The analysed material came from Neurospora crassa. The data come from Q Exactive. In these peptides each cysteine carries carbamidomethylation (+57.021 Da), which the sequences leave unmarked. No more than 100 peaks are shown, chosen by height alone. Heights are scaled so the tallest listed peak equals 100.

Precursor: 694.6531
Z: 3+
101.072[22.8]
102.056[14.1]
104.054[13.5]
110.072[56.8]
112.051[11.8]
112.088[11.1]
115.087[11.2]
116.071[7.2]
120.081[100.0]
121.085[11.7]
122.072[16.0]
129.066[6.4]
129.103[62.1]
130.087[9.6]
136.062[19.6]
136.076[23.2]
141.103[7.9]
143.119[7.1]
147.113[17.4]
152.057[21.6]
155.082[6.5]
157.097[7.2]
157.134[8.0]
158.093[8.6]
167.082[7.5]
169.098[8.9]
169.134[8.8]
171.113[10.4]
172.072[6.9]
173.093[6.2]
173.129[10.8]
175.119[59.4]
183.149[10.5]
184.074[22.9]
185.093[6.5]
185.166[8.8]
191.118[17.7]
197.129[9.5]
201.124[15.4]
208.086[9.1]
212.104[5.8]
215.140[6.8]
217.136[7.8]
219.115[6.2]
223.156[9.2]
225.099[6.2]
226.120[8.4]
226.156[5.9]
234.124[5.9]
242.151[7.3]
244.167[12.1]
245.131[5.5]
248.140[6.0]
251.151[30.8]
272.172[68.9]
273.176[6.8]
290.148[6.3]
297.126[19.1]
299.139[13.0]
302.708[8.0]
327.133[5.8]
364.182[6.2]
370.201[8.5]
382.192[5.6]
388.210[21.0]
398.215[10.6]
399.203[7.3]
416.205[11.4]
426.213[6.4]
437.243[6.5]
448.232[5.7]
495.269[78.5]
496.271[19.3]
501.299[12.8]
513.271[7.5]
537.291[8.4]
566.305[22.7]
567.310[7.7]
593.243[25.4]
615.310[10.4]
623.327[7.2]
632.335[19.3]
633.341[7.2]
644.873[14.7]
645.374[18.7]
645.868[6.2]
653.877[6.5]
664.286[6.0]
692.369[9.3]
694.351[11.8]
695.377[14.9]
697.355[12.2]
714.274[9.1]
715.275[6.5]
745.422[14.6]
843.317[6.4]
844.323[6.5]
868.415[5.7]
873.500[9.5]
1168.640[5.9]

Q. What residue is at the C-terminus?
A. R, arginine.

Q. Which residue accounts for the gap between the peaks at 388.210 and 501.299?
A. The interval measures 113.089 and matches leucine or isoleucine (L/I), residue mass 113.084.

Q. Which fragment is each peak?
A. 101.07 imm(Q), 104.05 imm(M), 110.07 imm(H), 112.09 imm(R-NH3), 158.09 y1-NH3+, 175.12 y1+, 223.16 a2+, 226.12 int(APG), 248.14 y5-H3PO4++, 251.15 b2+, 272.17 y2+, 273.18 y2+ isotope, 297.13 y5++, 370.20 b3-H2O+, 382.19 int(HLM), 388.21 b3+, 398.22 y4-H3PO4+, 437.24 b7++, 495.27 y5-H3PO4+, 496.27 y5-H3PO4+ isotope, 501.30 b4+, 566.31 y6-H3PO4+, 567.31 y6-H3PO4+ isotope, 593.24 y5+, 632.34 b5+, 633.34 b5+ isotope, 664.29 y6+, 745.42 b6+, 868.42 y9-H3PO4+

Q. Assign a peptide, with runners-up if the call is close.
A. LHHLMLQQDGNMAPGS[Phospho]PR
Conf.: firm
Close rivals: -

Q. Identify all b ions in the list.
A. b2, b3, b4, b5, b6 and b7.